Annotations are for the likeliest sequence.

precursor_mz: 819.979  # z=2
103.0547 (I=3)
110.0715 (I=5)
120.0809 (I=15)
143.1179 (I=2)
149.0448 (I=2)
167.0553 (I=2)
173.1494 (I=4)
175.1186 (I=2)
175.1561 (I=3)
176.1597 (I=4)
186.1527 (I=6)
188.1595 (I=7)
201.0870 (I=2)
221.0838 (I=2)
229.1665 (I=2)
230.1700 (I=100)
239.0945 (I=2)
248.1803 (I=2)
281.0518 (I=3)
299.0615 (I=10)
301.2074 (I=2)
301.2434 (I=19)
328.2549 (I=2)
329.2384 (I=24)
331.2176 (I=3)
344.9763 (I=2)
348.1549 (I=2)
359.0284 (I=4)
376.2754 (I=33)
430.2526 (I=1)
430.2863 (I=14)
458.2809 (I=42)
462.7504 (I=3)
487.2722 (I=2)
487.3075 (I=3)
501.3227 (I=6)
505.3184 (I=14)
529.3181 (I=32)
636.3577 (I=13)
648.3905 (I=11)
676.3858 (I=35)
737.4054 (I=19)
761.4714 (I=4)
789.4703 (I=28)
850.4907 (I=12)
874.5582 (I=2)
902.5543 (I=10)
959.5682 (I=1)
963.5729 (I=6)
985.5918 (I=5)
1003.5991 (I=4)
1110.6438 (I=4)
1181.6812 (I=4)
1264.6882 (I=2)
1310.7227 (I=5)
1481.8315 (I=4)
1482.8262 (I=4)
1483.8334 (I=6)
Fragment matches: 376.2754: y(1) +K[+229.1629], 505.3184: y(2) +E, 636.3577: y(3) +M, 737.4054: y(4) +T, 850.4907: y(5) +I, 963.5729: y(6) +L, 1110.6438: y(7) +F, 1181.6812: y(8) +A, 1310.7227: y(9) +E, 329.2384: b(1) +[+229.1629]-V, 458.2809: b(2) +E, 529.3181: b(3) +A, 676.3858: b(4) +F, 789.4703: b(5) +L, 902.5543: b(6) +I, 1003.5991: b(7) +T, 487.3075: y(2)-18, 985.5918: b(7)-18, 301.2434: a(1), 430.2863: a(2), 501.3227: a(3), 648.3905: a(4), 761.4714: a(5), 874.5582: a(6), 201.0870: internal EA, 348.1549: internal EAF, 120.0809: F immonium, 230.1700: tag ion
Proposed sequence: [+229.1629]-VEAFLITMEK[+229.1629]
Est. probability: 0.99
Lower-ranked matches: none
Modified residues: a TMT 6/10/11-plex tag on the N-terminus and a TMT 6/10/11-plex tag on K10
Theoretical neutral mass: 1637.9468 Da
Matched intensity: 83%
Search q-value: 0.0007
Source protein: Insulin-degrading enzyme (Ide, Q9JHR7)
Taxon: Mus musculus
Observed mass: 1637.943 Da

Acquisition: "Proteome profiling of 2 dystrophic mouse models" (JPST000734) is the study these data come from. The biological source of the sample is Mus musculus. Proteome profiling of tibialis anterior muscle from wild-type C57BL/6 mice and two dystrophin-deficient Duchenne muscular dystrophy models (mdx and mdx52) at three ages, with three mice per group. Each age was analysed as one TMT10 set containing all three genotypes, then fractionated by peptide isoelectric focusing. Sample conditions: strain: C57BL/6 background; material: tibialis anterior muscle; health: mixed: healthy and Duchenne muscular dystrophy models; multiplexed genotypes: wild type, mdx, mdx52 (3 mice each); fraction: IEF fraction 50. The proteins underwent trypsin digestion. The spectra come from Q Exactive, and fragmentation was by HCD.